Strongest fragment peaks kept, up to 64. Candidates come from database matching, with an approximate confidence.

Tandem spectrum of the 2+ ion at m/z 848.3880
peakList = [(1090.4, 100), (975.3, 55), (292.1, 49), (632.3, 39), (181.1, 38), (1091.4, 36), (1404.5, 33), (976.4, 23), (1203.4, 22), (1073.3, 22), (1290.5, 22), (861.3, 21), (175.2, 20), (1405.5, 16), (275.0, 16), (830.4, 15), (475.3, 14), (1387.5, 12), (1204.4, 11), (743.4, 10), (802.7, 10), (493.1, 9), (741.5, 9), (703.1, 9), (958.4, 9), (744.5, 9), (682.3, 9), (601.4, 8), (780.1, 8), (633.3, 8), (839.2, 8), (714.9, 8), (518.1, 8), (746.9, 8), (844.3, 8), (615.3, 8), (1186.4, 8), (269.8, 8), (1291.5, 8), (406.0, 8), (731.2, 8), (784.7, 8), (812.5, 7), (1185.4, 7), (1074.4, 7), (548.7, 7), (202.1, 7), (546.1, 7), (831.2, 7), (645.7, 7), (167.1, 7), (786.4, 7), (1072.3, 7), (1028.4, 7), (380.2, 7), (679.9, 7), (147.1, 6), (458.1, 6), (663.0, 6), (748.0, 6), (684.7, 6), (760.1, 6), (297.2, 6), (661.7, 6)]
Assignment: YQNSIN[Deamidated]NNDNTNKR (prob. 0.60) / YQNSINN[Deamidated]NDNTNKR (prob. 0.35)
The doubt is over which residue is modified.
Explained peaks, taking the likeliest candidate: {"y(9)": 1090.4, "y(8)": 975.3, "b(2)": 292.1, "y(5)": 632.3, "y(9) isotope": 1091.4, "y(12)": 1404.5, "y(8) isotope": 976.4, "y(10)": 1203.4, "y(9)-NH3": 1073.3, "y(11)": 1290.5, "y(7)": 861.3, "y(1)": 175.2, "y(12) isotope": 1405.5, "b(2)-NH3": 275.0, "y(12)-NH3": 1387.5, "y(10) isotope": 1204.4, "b(4)": 493.1, "b(6)-H2O or y(12)(2+)": 703.1, "y(8)-NH3": 958.4, "y(5) isotope": 633.3, "prec-H2O(2+)": 839.2, "y(4)": 518.1, "y(7)-NH3": 844.3, "y(5)-NH3": 615.3, "y(11) isotope": 1291.5, "b(3)": 406.0, "y(10)-H2O": 1185.4, "y(9)-NH3 isotope": 1074.4, "y(11)(2+)": 645.7, "y(9)-H2O": 1072.3}

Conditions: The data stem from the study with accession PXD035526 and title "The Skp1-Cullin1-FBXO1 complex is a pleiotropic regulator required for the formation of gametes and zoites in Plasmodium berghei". The sample originates from Plasmodium berghei anka. The study examines the role of the SKP1/Cullin1/FBXO1 E3 ubiquitin ligase complex across Plasmodium berghei development. These runs are anti-HA co-immunoprecipitations of HA-tagged complex components (for example RBX1, SKP1, FBXO1, FBXL2, CDPK1) from purified gametocytes or ookinetes, compared with untagged wild-type controls, to identify interacting proteins. The sample: strain: ANKA; extract: anti-HA co-immunoprecipitation. Fragment masses are of low resolution, good to about 0.5 m/z.